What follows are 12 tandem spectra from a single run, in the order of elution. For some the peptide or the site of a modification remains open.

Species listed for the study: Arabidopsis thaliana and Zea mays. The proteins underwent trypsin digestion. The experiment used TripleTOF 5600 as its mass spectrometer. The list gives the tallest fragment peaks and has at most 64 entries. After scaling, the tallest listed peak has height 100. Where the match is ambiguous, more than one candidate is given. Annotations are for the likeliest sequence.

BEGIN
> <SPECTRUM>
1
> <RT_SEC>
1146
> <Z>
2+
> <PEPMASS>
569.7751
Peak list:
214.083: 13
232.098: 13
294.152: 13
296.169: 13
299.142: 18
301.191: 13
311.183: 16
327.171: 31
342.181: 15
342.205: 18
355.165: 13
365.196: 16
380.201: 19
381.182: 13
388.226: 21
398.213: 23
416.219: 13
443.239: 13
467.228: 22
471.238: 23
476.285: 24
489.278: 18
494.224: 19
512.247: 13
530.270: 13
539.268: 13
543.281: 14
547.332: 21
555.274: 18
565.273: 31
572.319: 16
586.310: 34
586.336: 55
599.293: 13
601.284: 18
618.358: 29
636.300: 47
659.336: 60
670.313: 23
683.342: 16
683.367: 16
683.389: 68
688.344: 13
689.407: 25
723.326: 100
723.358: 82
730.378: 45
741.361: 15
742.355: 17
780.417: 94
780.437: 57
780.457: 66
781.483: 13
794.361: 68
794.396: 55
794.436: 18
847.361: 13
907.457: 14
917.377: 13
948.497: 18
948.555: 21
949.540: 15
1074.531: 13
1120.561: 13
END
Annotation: 294.152 is y2 +M[Oxidation]K; 365.196 is y3 +A; 494.224 is y4 +E; 565.273 is y5 +A; 636.300 is y6 +A; 723.326 is y7 +S; 794.361 is y8 +A; 907.457 is y9 +L; 232.098 is b3 +GSS; 416.219 is b5 +LA; 301.191 is y3-64; 659.336 is y7-64; 730.378 is y8-64; 214.083 is b3-18; 327.171 is b4-18; 398.213 is b5-18; 388.226 is a5
Ranking:
1) GSSLASAAEAM[Oxidation]K | 0.98
Precursor error: +1.8 ppm

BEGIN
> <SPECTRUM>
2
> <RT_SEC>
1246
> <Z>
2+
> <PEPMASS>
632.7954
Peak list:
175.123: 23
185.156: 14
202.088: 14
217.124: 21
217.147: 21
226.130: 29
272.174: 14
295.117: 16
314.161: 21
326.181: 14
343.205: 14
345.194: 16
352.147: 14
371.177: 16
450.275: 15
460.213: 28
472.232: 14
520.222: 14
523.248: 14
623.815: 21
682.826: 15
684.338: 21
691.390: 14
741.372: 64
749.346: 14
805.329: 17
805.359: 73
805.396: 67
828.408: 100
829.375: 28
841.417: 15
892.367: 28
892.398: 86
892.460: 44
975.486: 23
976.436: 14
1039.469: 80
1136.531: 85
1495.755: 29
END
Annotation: none made
Ranking: unidentified

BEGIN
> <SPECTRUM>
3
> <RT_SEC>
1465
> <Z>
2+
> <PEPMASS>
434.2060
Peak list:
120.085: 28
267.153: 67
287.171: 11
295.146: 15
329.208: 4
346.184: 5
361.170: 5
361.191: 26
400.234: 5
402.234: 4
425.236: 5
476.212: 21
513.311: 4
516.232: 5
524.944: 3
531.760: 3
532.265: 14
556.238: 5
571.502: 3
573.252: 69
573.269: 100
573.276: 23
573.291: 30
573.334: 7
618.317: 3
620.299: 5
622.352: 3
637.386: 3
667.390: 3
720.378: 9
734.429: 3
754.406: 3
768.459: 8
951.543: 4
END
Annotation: 361.191 is y3 +GER; 476.212 is y4 +D; 573.269 is y5 +P; 295.146 is b2 +FF; 556.238 is y5-17; 120.085 is a1; 267.153 is a2
Ranking:
1) FFPDGER | 0.75
2) something unlisted | 0.25

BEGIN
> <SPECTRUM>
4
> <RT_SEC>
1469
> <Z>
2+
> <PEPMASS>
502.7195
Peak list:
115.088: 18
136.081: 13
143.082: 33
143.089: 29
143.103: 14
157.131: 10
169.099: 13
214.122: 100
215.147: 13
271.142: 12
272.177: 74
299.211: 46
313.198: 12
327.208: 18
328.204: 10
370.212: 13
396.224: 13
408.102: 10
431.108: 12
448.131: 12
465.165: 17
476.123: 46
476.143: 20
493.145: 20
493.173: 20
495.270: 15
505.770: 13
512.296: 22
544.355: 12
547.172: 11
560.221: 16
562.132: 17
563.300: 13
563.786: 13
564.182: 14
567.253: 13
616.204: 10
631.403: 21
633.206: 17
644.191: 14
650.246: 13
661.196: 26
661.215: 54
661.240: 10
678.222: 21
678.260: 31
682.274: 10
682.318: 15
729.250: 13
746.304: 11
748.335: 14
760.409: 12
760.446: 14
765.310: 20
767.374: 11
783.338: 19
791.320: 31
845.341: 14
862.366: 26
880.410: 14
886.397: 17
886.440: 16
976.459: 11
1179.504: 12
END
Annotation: 791.320 is y7; 862.366 is y8 +A; 143.082 is b2 +AA; 214.122 is b3 +A; 845.341 is y8-17; 115.088 is a2
Ranking:
1) AAAEDAEGDR | 0.35
2) something unlisted | 0.65

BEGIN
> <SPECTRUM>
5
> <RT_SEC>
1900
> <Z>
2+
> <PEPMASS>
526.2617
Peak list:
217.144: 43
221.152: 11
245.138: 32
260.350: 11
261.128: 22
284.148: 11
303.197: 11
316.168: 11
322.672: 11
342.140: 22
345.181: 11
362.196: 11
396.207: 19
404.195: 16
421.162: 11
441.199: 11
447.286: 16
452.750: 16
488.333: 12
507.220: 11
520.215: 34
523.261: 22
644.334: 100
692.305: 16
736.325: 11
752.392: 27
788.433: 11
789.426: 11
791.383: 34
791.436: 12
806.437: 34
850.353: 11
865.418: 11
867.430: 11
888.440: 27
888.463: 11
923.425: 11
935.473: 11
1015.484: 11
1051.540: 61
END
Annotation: none made
Ranking: unidentified

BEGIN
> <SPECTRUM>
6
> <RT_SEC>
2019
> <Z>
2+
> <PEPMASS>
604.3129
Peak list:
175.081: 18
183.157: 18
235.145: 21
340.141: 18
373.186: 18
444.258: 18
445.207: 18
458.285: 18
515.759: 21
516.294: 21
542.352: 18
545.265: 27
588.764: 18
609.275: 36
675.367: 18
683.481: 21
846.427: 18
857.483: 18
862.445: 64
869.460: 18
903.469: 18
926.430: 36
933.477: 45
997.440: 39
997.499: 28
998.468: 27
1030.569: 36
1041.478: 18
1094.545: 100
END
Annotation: 609.275 is y5; 926.430 is y8 +GFL; 997.499 is y9 +A; 1094.545 is y10 +P; 545.265 is y5-64; 862.445 is y8-64; 933.477 is y9-64; 373.186 is internal PAGF
Ranking:
1) IPAGFLEGM[Oxidation]TR | 0.85
2) something unlisted | 0.15
Precursor error: +3.8 ppm

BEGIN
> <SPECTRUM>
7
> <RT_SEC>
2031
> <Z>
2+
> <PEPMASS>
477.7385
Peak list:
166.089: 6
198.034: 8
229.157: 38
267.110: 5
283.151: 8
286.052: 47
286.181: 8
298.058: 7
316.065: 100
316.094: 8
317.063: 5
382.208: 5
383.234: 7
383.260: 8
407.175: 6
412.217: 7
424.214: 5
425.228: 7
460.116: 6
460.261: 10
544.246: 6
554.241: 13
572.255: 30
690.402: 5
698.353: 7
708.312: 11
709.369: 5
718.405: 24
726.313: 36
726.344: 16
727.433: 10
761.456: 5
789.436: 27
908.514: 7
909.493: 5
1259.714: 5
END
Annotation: 229.157 is y2 +PL; 286.181 is y3 +G; 383.234 is y4 +P; 267.110 is b2 +EH; 572.255 is b5 +GTF; 726.313 is b7 +PG; 407.175 is b4-18; 554.241 is b5-18; 708.312 is b7-18
Ranking:
1) EHGTFPGPL | 0.90
Precursor error: +1.8 ppm

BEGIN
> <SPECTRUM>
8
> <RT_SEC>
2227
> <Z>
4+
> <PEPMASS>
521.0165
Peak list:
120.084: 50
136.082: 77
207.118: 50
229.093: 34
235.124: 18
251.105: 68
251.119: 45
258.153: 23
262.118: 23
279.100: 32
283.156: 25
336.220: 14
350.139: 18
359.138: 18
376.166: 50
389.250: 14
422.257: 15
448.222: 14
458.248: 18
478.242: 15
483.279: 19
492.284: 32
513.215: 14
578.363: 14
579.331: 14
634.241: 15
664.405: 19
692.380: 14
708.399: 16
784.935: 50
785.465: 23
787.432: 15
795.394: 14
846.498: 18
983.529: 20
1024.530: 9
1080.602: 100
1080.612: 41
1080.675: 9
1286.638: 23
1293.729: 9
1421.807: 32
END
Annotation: 389.250 is y3 +IEK; 846.498 is y7; 983.529 is y8 +H; 492.284 is y8(2+); 1080.602 is y9 +P; 1421.807 is y12 +NNI; 784.935 is y13(2+) +F; 279.100 is b2 +DY; 350.139 is b3 +A; 513.215 is b4 +Y; 258.153 is y2-18; 458.248 is y4-18; 483.279 is y8-18(2+); 251.105 is a2; 229.093 is internal NN; 235.124 is internal PH; 262.118 is internal FN; 376.166 is internal FNN; 692.380 is internal PHKELS; 120.084 is F immonium
Ranking:
1) DYAYFNNIPHKELSIEK | 0.90
Precursor error: +5.0 ppm

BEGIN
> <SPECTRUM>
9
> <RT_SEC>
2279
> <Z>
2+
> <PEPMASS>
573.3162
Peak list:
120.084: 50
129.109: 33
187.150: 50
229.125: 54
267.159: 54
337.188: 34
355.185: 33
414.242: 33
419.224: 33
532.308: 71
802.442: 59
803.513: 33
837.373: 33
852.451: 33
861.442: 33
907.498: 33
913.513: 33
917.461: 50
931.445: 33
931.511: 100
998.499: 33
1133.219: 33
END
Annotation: none made
Ranking: none found

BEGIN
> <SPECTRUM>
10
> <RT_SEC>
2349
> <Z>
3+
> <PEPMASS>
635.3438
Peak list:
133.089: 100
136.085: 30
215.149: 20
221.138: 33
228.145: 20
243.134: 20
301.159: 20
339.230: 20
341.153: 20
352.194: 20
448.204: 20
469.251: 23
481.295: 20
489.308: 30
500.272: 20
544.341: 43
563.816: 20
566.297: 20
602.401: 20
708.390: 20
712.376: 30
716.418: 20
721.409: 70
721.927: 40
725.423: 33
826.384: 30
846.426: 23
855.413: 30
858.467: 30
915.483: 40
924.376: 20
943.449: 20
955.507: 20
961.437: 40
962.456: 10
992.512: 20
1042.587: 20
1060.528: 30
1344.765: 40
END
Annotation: none made
Ranking: no peptide assigned

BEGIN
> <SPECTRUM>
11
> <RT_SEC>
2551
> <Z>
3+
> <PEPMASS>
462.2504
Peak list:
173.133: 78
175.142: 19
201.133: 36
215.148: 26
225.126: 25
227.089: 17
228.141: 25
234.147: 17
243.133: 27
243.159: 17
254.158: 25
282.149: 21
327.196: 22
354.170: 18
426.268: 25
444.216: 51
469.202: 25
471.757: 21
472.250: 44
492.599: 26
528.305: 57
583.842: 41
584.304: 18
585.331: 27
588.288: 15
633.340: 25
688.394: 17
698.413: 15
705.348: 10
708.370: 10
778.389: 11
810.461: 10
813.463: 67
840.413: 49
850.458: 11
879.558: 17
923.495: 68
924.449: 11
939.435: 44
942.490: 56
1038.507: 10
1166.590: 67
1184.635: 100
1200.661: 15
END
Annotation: 234.147 is y2 +SK; 472.250 is y4 +HT; 585.331 is y5 +L; 698.413 is y6 +L; 813.463 is y7 +D; 942.490 is y8 +E; 471.757 is y8(2+); 528.305 is y9(2+) +L; 1184.635 is y10 +E; 924.449 is y8-18; 1038.507 is y9-17; 1166.590 is y10-18; 584.304 is y10-17(2+); 173.133 is a2; 225.126 is internal LE-18; 243.133 is internal LE
Ranking:
1) SLELEDLLHTSK | 0.98
Precursor error: +3.5 ppm

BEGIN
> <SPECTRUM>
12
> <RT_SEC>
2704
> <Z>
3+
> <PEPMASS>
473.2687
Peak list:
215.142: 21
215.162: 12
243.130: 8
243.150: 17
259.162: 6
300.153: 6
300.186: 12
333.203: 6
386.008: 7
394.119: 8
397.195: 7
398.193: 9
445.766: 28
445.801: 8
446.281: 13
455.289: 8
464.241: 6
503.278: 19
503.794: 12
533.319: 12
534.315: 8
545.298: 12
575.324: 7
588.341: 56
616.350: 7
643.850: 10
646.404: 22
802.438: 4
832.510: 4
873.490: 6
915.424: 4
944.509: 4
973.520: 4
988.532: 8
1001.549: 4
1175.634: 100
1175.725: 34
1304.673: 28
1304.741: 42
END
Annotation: none made
Ranking: unknown